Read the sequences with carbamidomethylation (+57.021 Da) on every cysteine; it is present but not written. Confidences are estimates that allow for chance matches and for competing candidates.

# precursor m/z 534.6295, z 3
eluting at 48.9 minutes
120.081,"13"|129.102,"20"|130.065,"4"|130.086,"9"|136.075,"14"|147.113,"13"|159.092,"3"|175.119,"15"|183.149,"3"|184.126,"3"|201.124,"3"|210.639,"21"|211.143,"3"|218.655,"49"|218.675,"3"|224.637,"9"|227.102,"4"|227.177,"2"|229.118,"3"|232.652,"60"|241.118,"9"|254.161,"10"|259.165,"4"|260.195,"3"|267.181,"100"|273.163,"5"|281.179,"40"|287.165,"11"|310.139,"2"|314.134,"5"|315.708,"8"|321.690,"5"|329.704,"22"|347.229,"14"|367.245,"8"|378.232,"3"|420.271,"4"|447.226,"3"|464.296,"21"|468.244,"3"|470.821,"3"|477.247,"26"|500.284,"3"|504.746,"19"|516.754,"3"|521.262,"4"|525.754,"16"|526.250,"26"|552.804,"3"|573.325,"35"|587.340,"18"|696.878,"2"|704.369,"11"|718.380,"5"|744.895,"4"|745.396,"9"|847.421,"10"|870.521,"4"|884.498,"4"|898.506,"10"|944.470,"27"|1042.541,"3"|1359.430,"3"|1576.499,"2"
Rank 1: LPRPPPPE(me)MPESLK - moderate, 70%; else LPRPPPPEMPE(me)SLK - very low, 10%
The fragments leave the site open.
Peak labels under the best match: 129.102 is y1-18, 130.086 is y1-17, 147.113 is y1, 175.119 is b3-18^2, 183.149 is a2, 184.126 is b3^2, 201.124 is int SL, 211.143 is b2, 227.102 is int PE, 232.652 is b4^2, 241.118 is int PE(me), 254.161 is int PR, 260.195 is y2, 281.179 is b5^2, 287.165 is y5^2, 314.134 is int PES, 329.704 is b6^2, 347.229 is y3, 367.245 is b3, 378.232 is b7^2, 464.296 is b4, 521.262 is y9^2, 573.325 is y5, 704.369 is y6, 744.895 is y13^2, 847.421 is y7, 870.521 is a8, 898.506 is b8, 944.470 is y8

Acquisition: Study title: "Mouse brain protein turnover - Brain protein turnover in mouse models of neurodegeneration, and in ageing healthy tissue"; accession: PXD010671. Species sampled: Mus musculus. Experimental condition: medium: heavy lysine (13C6-lysine) diet. The sample was digested using trypsin. These are HCD spectra acquired on Q Exactive.